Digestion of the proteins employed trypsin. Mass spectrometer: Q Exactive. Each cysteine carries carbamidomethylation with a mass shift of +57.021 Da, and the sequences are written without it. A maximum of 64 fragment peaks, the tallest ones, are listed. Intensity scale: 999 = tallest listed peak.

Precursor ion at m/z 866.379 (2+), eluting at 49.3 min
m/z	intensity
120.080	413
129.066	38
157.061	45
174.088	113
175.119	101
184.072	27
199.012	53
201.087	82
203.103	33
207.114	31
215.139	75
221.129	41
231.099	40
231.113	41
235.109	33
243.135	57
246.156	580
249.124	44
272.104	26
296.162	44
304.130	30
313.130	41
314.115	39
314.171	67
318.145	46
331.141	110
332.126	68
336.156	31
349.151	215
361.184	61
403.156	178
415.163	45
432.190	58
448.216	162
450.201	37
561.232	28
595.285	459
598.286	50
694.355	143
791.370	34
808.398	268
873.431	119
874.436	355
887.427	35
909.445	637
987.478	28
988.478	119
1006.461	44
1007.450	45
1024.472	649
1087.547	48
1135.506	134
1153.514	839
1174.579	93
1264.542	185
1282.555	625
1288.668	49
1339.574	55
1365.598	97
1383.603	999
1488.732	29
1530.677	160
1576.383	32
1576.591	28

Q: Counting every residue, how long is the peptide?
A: 15 residues in total.

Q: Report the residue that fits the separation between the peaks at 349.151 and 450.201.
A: Subtraction gives 101.050, which matches the residue mass of threonine (T) (101.048).

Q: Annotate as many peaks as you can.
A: y1 +R at 175.119, y2 +A at 246.156, y3 +D at 361.184, y4 +S at 448.216, y5 +F at 595.285, y6 +V at 694.355, y7 +N at 808.398, y8 +T at 909.445, y9 +D at 1024.472, y10 +E at 1153.514, y11 +E at 1282.555, y12 +T at 1383.603, y13 +F at 1530.677, b3 +NSF at 349.151, b4 +T at 450.201, y7-NH3 at 791.370, y9-H2O at 1006.461, y9-NH3 at 1007.450, y10-H2O at 1135.506, y11-H2O at 1264.542, y12-H2O at 1365.598, b2-H2O at 184.072, b3-H2O at 331.141, b3-NH3 at 332.126, b4-H2O at 432.190, b5-H2O at 561.232, a2 at 174.088, int(TE-CO) at 203.103, int(SF-CO) at 207.114, int(FT-CO) at 221.129, int(TE) at 231.099, int(FT-H2O) at 231.113, int(SF) at 235.109, int(FT) at 249.124, int(SFT-H2O) at 318.145, int(SFT) at 336.156, imm F at 120.080

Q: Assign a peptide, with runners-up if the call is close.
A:
#1 NSFTEEDTNVFSDAR [99%]

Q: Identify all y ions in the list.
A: y1, y2, y3, y4, y5, y6, y7, y8, y9, y10, y11, y12 and y13.

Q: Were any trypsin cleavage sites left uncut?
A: Count: 0.

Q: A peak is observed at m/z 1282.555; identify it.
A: m/z 1282.555 is identified as y11, representing the last 11 residues (EEDTNVFSDAR), charge 1+.

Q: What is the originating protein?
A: DNA polymerase III subunit gamma/tau (dnaX, A0A0B7GUA2, Treponema phagedenis), residues 435 to 449.